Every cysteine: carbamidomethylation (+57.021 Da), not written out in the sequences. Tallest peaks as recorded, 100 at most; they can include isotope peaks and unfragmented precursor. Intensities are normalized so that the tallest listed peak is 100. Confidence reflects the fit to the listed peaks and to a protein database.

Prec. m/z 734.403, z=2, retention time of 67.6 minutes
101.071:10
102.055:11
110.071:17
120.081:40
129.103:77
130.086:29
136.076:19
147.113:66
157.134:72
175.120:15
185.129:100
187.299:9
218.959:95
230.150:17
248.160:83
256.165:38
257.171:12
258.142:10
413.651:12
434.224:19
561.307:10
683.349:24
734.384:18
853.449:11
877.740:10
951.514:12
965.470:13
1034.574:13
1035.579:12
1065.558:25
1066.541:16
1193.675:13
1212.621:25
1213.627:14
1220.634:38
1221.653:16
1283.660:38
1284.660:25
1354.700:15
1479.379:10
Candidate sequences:
1. IAAFNIRTFGETK [0.99]
Chemical formula: C67H106N18O19
Backbone bonds with an ion: 8 of 12
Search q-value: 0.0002
Order not fixed by the main ion series: I6-F9, G10-E11
Fragment annotation: 147.113 y(1), 248.160 y(2), 434.224 y(4), 951.514 y(8), 1065.558 y(9), 1212.621 y(10), 1283.660 y(11), 1354.700 y(12), 185.129 b(2), 256.165 b(3), 1034.574 b(9), 1220.634 b(11), 129.103 y(1)-H2O, 130.086 y(1)-NH3, 230.150 y(2)-H2O, 157.134 a(2), 102.055 immonium E, 120.081 immonium F, 257.171 b(3)+i, 1035.579 b(9)+i, 1213.627 y(10)+i, 1284.660 y(11)+i

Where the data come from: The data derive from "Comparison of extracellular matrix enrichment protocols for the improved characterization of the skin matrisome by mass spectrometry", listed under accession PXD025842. Derived from Mus musculus. The study compares four protocols for enriching extracellular matrix proteins from mouse back skin (compartmental enrichment, chemical decellularization, enzymatic decellularization with phospholipase A2, and detergent solubility profiling) against total skin lysates. Each protocol yields several sequential extraction-buffer fractions plus an insoluble pellet, all analysed by proteomics. Three mice were processed in parallel with all protocols. The sample: material: back skin; extract: enzymatic decellularization (phospholipase A2). The digestion used trypsin. Instrument: Q Exactive HF.